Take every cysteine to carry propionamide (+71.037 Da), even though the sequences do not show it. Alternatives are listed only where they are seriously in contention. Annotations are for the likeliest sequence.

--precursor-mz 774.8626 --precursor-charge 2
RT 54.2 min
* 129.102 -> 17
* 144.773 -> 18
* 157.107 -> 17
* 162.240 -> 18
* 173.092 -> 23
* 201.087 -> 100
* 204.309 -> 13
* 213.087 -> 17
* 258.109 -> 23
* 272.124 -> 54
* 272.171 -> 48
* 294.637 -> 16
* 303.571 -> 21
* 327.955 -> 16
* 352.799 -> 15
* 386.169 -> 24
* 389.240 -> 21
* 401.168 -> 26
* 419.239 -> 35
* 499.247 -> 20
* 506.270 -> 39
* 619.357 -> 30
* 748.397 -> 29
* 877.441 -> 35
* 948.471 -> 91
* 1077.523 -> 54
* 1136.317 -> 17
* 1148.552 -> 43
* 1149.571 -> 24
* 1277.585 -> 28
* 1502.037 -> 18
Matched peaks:
* 157.11 = y1-H2O
* 173.09 = a2
* 201.09 = b2
* 272.12 = b3
* 401.17 = b4
* 1077.52 = y8
* 1148.55 = y9
* 1277.59 = y10
Best match: AEAEAASEVWCRR (90%)
Chemical formula: C64H101N21O22S
Precursor mass error: -2.9 ppm
Matched intensity: 36%
Cleavages seen: 4 of 12

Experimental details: Species: Bos taurus. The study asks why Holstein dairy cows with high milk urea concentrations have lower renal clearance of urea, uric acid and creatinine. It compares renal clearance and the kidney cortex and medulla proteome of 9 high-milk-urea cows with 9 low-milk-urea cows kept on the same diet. Kidney cortex and medulla powder was lysed, separated by SDS-PAGE, and each lane cut into 10 slices for in-gel trypsin digestion. Peptides were run on EASY-nLC 1200 C18 nanoLC with a Q Exactive HF Orbitrap; slice data merged per animal. The peptides result from digestion with trypsin. Acquired on Q Exactive HF.